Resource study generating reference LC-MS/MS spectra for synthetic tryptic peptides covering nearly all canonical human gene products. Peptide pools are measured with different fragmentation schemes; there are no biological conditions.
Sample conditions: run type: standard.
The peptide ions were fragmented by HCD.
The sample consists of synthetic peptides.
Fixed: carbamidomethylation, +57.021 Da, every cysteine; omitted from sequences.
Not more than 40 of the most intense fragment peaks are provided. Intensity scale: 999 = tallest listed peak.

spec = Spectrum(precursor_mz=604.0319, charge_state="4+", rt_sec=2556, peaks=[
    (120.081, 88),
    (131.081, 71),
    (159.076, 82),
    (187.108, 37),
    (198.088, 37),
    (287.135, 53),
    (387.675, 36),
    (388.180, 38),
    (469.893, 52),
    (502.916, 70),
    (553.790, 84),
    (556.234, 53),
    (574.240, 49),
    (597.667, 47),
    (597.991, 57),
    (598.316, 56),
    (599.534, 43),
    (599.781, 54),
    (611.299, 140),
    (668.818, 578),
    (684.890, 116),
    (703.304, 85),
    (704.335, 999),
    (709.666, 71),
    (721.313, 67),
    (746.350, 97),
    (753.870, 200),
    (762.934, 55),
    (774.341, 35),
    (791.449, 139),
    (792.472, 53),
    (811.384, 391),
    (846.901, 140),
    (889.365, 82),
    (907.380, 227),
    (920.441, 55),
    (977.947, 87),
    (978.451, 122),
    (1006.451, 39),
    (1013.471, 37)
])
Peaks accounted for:
| m/z | ion |
|---|---|
| 553.790 | y8^2 |
| 611.299 | y9^2 |
| 668.818 | y10^2 |
| 704.335 | y11^2 |
| 469.893 | y11^3 |
| 753.870 | y12^2 |
| 502.916 | y12^3 |
| 811.384 | y13^2 |
| 846.901 | y14^2 |
| 920.441 | y15^2 |
| 977.947 | y16^2 |
| 1013.471 | y17^2 |
| 709.666 | y18^3 |
| 159.076 | b2 |
| 287.135 | b4 |
| 388.180 | b5 |
| 721.313 | b8 |
| 907.380 | b10 |
| 1006.451 | b11 |
| 198.088 | b3-18 |
| 556.234 | b7-18 |
| 703.304 | b8-18 |
| 774.341 | b9-18 |
| 889.365 | b10-18 |
| 131.081 | a2 |
| 978.451 | a11 |
| 599.534 | p-18^4 |
| 120.081 | immonium F |
| 599.781 | p-18^4 isotope |
Possible peptides:
1. GTGATADFADVADDFENYHKLR - firm
Modified residues: none; Theoretical neutral mass: 2412.0982 Da; Matched intensity: 85%; Bond coverage: 12 of 21; Neutral mass: 2412.098 Da; Order not fixed by the main ion series: G1-T2, G3-A4, F15-R22